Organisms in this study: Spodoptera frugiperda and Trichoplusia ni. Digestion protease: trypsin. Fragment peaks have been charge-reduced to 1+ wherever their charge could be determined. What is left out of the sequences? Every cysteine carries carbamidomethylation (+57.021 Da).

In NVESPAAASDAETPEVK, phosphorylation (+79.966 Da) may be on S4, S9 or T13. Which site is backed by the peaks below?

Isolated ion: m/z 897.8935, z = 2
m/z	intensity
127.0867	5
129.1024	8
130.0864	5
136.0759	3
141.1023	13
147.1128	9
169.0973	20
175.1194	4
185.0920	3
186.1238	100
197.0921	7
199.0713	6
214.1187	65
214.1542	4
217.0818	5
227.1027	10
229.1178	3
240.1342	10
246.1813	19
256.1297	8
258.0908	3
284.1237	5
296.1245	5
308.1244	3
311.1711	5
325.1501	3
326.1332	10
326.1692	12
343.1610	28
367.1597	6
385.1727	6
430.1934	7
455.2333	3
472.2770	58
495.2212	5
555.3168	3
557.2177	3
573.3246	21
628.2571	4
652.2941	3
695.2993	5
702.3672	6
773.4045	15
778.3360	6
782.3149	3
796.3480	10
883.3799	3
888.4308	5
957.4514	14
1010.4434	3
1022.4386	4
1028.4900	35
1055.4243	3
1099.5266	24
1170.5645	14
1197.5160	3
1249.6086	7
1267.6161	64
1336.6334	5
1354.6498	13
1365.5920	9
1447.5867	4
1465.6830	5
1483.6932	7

The site is S9, that is, NVESPAAAS(+79.97)DAETPEVK. A fit to y5 at 573.3246, y6 at 702.3672 and y7 at 773.4045 is obtained with S9 and not with T13. Localization to S9 is in line with b4 at 430.1934, y9 at 1055.4243 and y13 at 1365.5920; localization to S4 is not.

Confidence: very high, 99%
Assigned peaks: 129.1024 is y1-18, 130.0864 is y1-17, 141.1023 is int PA-28, 147.1128 is y1, 169.0973 is int PA, 185.0920 is int SP, 186.1238 is a2, 197.0921 is b2-17, 199.0713 is int ES-18, 214.1187 is b2, 217.0818 is int ES, 227.1027 is int PE, 229.1178 is int VE, 240.1342 is int PAA, 246.1813 is y2, 256.1297 is int SPA, 311.1711 is int PAAA, 325.1501 is b3-18, 326.1332 is b3-17, 326.1692 is int PEV, 343.1610 is b3, 385.1727 is int ESPA, 430.1934 is b4, 472.2770 is y4, 555.3168 is y5-18, 573.3246 is y5, 652.2941 is b7-17, 702.3672 is y6, 773.4045 is y7, 888.4308 is y8, 957.4514 is y9-98, 1028.4900 is y10-98, 1055.4243 is y9, 1099.5266 is y11-98, 1170.5645 is y12-98, 1267.6161 is y13-98, 1354.6498 is y14-98, 1365.5920 is y13, 1483.6932 is y15-98